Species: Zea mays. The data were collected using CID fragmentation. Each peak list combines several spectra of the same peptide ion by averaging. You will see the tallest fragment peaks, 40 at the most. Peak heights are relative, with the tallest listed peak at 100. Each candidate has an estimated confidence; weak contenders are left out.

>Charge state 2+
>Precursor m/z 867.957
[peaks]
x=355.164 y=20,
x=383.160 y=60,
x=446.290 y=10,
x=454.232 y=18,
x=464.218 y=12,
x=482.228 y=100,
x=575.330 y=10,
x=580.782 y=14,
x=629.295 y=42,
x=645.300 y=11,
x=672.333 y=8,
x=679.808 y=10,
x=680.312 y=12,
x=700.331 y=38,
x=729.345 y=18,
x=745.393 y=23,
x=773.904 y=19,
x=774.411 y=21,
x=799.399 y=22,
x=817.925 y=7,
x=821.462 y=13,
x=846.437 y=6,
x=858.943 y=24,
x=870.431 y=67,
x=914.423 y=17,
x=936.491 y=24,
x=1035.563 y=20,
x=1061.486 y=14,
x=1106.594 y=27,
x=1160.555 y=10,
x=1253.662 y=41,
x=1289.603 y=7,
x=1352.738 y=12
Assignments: 355.164 [a4], 383.160 [b4], 446.290 [y4], 454.232 [a5], 464.218 [b5-H2O], 482.228 [b5], 575.330 [y5], 580.782 [b11^2+], 629.295 [b6], 645.300 [b12^2+], 672.333 [a7], 679.808 [b13-H2O^2+], 680.312 [b13-H2O^2+ M+1], 700.331 [b7], 729.345 [b14-H2O^2+], 745.393 [y13^2+], 773.904 [y14^2+], 774.411 [y14^2+ M+1], 799.399 [b8], 821.462 [y7], 858.943 [precursor-H2O^2+], 914.423 [b9], 936.491 [y8], 1035.563 [y9], 1061.486 [b10], 1106.594 [y10], 1160.555 [b11], 1253.662 [y11], 1289.603 [b12], 1352.738 [y12]
Possible peptides:
* TSGHVFAVDFVESVIK (0.99)
Bonds covered: 11 of 15
Protein's organism: Zea mays
Order taken from the database: T1-S2, S13-K16